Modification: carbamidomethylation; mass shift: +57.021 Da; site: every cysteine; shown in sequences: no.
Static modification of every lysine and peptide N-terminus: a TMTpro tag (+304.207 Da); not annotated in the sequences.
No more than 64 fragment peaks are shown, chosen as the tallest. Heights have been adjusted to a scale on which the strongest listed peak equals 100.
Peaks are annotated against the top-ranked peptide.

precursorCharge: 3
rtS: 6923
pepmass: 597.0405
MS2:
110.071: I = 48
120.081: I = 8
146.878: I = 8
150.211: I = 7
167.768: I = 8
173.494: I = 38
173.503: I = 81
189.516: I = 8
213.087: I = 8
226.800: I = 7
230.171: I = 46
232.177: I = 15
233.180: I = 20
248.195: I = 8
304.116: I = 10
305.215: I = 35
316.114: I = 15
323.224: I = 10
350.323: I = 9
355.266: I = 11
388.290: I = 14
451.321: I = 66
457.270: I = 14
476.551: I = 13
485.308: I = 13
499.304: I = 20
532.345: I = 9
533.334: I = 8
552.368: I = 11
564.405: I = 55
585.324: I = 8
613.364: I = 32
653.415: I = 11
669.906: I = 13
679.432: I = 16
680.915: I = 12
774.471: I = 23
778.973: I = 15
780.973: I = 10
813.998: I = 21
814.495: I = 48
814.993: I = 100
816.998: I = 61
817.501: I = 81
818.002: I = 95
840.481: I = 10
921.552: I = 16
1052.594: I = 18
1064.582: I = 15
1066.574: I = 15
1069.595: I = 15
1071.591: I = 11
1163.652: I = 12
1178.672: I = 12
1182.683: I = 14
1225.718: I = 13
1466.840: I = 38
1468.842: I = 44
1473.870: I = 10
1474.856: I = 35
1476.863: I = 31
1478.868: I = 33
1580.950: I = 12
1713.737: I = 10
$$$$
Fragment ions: 451.321 y1+ +K, 564.405 y2+ +L, 679.432 y3+ +D, 921.552 y5+ +EI, 1052.594 y6+ +M, 499.304 b3++ +KME, 1225.718 b5+ +ID, 613.364 b5++, 669.906 b6++ +L, 305.215 cleaved tag
Top candidate: KMEIDLK (very strong)
Formula: C62[13C]21H144N12[15N]6O21S
Precursor error: -0.2 ppm
Protein's organism: Mus musculus

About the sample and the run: The sample originates from Mus musculus. Protein cleavage by trypsin. Instrument: Orbitrap Fusion, HCD.